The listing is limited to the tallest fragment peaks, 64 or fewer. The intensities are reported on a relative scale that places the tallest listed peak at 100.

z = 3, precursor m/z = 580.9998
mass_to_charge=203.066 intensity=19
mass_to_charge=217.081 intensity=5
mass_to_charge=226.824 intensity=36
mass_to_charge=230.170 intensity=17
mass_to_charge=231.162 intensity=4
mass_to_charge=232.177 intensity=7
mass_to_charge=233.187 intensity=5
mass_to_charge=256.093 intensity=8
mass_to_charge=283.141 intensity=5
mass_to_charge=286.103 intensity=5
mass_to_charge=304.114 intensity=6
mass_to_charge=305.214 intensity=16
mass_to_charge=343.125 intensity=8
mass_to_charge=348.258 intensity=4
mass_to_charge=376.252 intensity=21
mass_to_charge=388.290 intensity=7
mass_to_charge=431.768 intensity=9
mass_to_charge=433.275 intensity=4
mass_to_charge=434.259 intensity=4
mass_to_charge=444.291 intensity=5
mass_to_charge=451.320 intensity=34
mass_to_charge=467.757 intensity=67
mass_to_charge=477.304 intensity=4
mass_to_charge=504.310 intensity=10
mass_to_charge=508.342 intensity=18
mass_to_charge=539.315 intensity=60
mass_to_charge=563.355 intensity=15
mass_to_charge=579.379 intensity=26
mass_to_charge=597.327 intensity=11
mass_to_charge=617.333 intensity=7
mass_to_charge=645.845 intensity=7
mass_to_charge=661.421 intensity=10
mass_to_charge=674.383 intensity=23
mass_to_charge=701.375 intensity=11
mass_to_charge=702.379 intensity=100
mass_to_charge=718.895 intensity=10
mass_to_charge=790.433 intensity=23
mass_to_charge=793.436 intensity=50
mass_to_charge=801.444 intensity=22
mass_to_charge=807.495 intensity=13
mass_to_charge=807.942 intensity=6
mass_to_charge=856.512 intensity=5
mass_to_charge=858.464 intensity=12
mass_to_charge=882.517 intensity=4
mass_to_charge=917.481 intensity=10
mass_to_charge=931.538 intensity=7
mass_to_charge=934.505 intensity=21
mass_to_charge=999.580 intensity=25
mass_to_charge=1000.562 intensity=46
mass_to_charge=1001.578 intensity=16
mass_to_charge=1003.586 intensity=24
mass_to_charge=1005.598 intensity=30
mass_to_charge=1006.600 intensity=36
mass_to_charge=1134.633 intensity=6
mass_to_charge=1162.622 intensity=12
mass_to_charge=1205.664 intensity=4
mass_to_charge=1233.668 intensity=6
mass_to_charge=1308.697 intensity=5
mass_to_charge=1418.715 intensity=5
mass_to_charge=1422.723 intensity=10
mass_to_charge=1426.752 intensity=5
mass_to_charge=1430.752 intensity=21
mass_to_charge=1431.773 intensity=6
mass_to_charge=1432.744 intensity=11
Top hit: [+304.2071]-RWTADVEAGK[+304.2071] - firm, 98%
Modified residues: a TMTpro tag on the N-terminus and a TMTpro tag on K10
Elemental formula: C65[13C]14H127N17[15N]4O22
Intensity explained: 23%
Bonds covered: 5 of 9
Neutral mass: 1739.978 Da
Order taken from the database: W2-D5, V6-E7
What each peak is:
b1 2+: 231.16
tag ion: 305.21
y1: 451.32
b5 2+: 467.76
y2: 508.34
y3: 579.38
b8 2+: 617.33
b9 2+: 645.85
y5: 807.50
b5-NH3: 917.48
b5: 934.51
b7: 1162.62
a8: 1205.66
b8: 1233.67

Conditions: Protein cleavage by trypsin. Spectra from Orbitrap Fusion Lumos.